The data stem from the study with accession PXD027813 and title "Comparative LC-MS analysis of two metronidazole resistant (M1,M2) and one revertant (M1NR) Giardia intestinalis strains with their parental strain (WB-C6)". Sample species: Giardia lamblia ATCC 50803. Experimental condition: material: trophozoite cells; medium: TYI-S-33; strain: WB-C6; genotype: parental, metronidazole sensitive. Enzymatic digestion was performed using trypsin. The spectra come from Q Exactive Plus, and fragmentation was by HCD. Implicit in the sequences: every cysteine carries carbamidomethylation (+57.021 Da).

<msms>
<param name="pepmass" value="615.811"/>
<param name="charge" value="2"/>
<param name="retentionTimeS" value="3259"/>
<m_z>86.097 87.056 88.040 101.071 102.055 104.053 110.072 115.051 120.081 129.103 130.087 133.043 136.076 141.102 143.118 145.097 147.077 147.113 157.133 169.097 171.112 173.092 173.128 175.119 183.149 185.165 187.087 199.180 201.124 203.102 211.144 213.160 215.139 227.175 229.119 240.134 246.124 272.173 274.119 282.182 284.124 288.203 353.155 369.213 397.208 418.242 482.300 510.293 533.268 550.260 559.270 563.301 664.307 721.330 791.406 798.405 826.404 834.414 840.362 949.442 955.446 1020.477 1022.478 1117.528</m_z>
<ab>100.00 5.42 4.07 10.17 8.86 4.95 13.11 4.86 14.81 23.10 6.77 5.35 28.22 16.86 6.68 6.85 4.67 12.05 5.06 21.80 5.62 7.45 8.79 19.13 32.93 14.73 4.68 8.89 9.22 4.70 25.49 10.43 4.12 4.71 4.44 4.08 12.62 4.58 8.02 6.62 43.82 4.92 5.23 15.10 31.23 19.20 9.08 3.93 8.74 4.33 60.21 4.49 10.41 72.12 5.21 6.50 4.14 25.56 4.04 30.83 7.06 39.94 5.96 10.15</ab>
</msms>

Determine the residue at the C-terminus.
It is arginine (R).

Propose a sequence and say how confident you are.
LPADIGMDAATR, 99%

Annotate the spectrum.
86.097: L/I immonium, 88.040: D immonium, 104.053: M immonium, 141.102: int. PA-CO, 143.118: int. IG-CO, 145.097: int. AT-CO, 169.097: int. PA, 171.112: int. IG, 173.092: int. AT, 175.119: y1, 183.149: a2, 201.124: int. DI-CO, 211.144: b2, 229.119: int. DI, 282.182: b3, 284.124: int. PAD, 369.213: a4, 397.208: b4, 418.242: y4, 482.300: a5, 510.293: b5, 533.268: y5, 550.260: y11-H2O 2+, 559.270: y11 2+, 664.307: y6, 721.330: y7, 834.414: y8, 949.442: y9, 1020.477: y10, 1117.528: y11

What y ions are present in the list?
y1, y4, y5, y6, y7, y8, y9, y10 and y11.

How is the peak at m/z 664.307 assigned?
The ion observed at m/z 664.307 is y6. It represents the last 6 residues (MDAATR), charge 1+.